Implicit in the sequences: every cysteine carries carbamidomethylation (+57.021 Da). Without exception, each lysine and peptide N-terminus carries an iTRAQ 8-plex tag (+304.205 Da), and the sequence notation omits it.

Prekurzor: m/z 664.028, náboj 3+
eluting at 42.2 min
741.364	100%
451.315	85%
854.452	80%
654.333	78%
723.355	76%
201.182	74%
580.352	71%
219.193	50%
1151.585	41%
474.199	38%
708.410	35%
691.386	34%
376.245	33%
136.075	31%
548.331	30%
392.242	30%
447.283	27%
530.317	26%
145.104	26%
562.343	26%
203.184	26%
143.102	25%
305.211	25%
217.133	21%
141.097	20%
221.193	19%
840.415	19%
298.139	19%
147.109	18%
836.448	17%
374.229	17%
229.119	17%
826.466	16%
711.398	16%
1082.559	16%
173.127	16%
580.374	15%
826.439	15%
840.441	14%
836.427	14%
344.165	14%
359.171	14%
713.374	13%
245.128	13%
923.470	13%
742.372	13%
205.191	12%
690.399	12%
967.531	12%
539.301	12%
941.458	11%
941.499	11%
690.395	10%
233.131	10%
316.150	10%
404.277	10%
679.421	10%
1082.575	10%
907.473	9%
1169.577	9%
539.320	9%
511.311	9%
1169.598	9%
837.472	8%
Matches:
* SFDSLLDSLQEK, probability 99%
Mods: only the fixed ones
Chemical formula: C74[13C]14H144N20[15N]2O29
Calculated monoisotopic mass: 1989.0880 Da
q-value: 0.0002
Protein match: Uncharacterized protein (Ahy_A04g017076, A0A445D9V9)
Species: Arachis hypogaea
Precursor neutral mass: 1989.062 Da
Marked peaks: y1 451.315 | y2 580.352 | y3 708.410 | b1 392.242 | b2 539.320 | b3 654.333 | b4 741.364 | b5 854.452 | b6 967.531 | b7 1082.575 | b8 1169.598 | y2-H2O 562.343 | y3-H2O 690.399 | y3-NH3 691.386 | b4-H2O 723.355 | b5-H2O 836.448 | b8-H2O 1151.585 | a2 511.311 | a4 713.374 | int. DSL-H2O 298.139 | int. DSL 316.150 | tag ion 305.211 | b4 M+1 742.372

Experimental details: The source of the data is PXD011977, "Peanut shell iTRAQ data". Organism: Arachis hypogaea. Sample conditions: run type: fraction series; material: shell; extract: high-pH reversed-phase peptide fraction; itraq channels: mixed treatment conditions. The proteins had been digested by trypsin. Recorded on TripleTOF 5600.